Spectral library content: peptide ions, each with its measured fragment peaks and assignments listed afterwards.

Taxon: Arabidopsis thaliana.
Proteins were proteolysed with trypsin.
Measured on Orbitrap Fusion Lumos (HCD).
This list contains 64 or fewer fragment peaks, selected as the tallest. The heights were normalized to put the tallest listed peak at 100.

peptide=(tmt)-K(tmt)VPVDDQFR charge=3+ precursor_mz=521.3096
1251.6803 / 15
975.4913 / 8 <y8>
957.5581 / 6
876.4232 / 48 <y7>
842.5287 / 6
796.4180 / 4
779.3705 / 5 <y6>
765.5089 / 8
703.9031 / 100
702.3990 / 18
695.3904 / 7
686.4980 / 4 <b2>
680.3030 / 7 <y5>
667.3813 / 4
659.3584 / 27
652.4249 / 22
620.8707 / 14 <b7^2>
611.3723 / 5
606.8723 / 6
568.3235 / 13
567.8218 / 6
565.3504 / 5
565.2739 / 22 <y4>
556.8413 / 39 <b6^2>
539.3407 / 22
531.3823 / 10
519.3347 / 15
518.8323 / 6
510.3292 / 6
509.8272 / 6
499.6283 / 5
499.3275 / 17 <b5^2>
485.2933 / 6
455.7563 / 4
450.2473 / 31 <y3>
441.8132 / 7 <b4^2>
432.3134 / 9
427.8161 / 5
417.0354 / 7
398.7122 / 28
384.7148 / 17
376.2766 / 13
361.0274 / 4
346.9748 / 8
343.7529 / 25 <b2^2>
343.2526 / 4
329.7552 / 30
301.0601 / 19
299.0622 / 23
294.2182 / 28 <b1^2>
280.2208 / 11
268.6742 / 5
266.1501 / 4
248.1813 / 6
230.1705 / 30 <intact tag>
223.0640 / 4
178.3159 / 9
178.3059 / 11
175.1191 / 15 <y1>
169.1337 / 10
167.0556 / 5
149.0449 / 6
120.0809 / 6 <F immonium>
110.0713 / 26
Confidence in the match: very strong

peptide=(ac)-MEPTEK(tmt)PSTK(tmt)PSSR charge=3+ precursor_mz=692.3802
1760.8752 / 4
1615.9066 / 9
1088.6290 / 46 <y8>
1071.6035 / 10 <y8-NH3>
1028.5944 / 4
987.5038 / 8 <b6>
959.5045 / 36 <a6>
959.0038 / 11
951.5200 / 9
950.4962 / 7
942.5304 / 5 <y13-H2O^2>
932.5214 / 7
923.4856 / 4
887.0198 / 65 <y12^2>
886.5204 / 4
878.5084 / 11 <y12-NH3^2>
878.0120 / 4 <y12-H2O^2>
873.4784 / 4
864.4744 / 7 <b11^2 13C>
863.9764 / 5 <b11^2>
857.0004 / 6
838.4934 / 20 <y11^2>
829.9816 / 4 <y11-NH3^2>
815.4564 / 5 <b10^2>
808.4600 / 25
807.9574 / 8
801.4553 / 5
799.9539 / 10
799.4568 / 4
787.9686 / 8 <y10^2>
779.4627 / 4 <y10-NH3^2>
723.4482 / 11 <y9^2>
686.3777 / 13 <precursor-H2O^3>
685.4111 / 12 <int PTEK(tmt)>
677.7074 / 7
664.4052 / 6
657.4142 / 4
646.3911 / 3
643.4003 / 6 <int K(tmt)PST>
634.6964 / 15 <y13^3>
628.6932 / 18
591.6828 / 100 <y12^3>
591.6250 / 3
588.3574 / 7 <int TEK(tmt)>
586.0106 / 8
585.6796 / 5
544.8184 / 22 <y8^2>
487.3096 / 5 <int EK(tmt)>
482.6344 / 24
446.2371 / 20 <y4>
429.2097 / 4 <y4-NH3>
343.2086 / 11
330.2713 / 4
313.2448 / 6
310.1404 / 7
303.1013 / 6 <b2>
230.1706 / 42 <intact tag>
199.1079 / 5 <int PT>
181.0977 / 5 <int PT-H2O>
178.3119 / 21
175.1192 / 15 <y1>
174.0585 / 24 <b1>
171.1130 / 5 <int PT-CO>
146.0636 / 21 <a1>
Confidence in the match: very strong

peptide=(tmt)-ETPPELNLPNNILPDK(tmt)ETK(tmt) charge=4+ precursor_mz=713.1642
1957.5597 / 8
1572.8926 / 7
1288.7847 / 8 <y7>
1175.7028 / 38 <y6>
1123.6198 / 25 <b8>
1056.5336 / 6
1020.5839 / 7
1010.5362 / 57 <b7>
991.5554 / 6
969.5090 / 6
963.6241 / 7 <y4>
945.9920 / 13
943.4503 / 7
896.4929 / 31 <b6>
881.9636 / 7
866.4943 / 15
864.0096 / 96 <y11^2>
863.5078 / 6
855.4969 / 21 <y11-NH3^2>
844.4982 / 13
838.4478 / 9
820.9669 / 10
815.4834 / 19 <y10^2>
783.4091 / 87 <b5>
758.4640 / 30 <y9^2>
757.4662 / 10
752.4240 / 8
724.9056 / 6
708.4236 / 8
701.4407 / 12 <y8^2>
695.8837 / 6
668.3644 / 24
658.3978 / 12
644.8983 / 52 <y7^2>
594.3819 / 7
591.3666 / 16
588.3563 / 100 <y6^2>
587.8553 / 6
562.3151 / 14
551.2838 / 9 <int PPELN>
537.3156 / 9
520.3298 / 8
513.2878 / 7
482.3164 / 28 <y4^2>
477.3243 / 8 <y2>
463.3084 / 7
460.2611 / 34 <b2>
448.7506 / 10
447.3134 / 15
439.2307 / 20 <int NLPN>
433.2972 / 8
422.2044 / 7
411.2352 / 9
392.2084 / 6
376.2763 / 24 <y1>
359.2131 / 6 <b1>
326.1463 / 34 <int PNN>
279.1608 / 9
265.1634 / 7
230.1703 / 21 <intact tag>
228.1343 / 14 <int LN>
212.1031 / 11 <int PN>
200.1395 / 6 <int LN-CO>
178.3117 / 12
Confidence in the match: very strong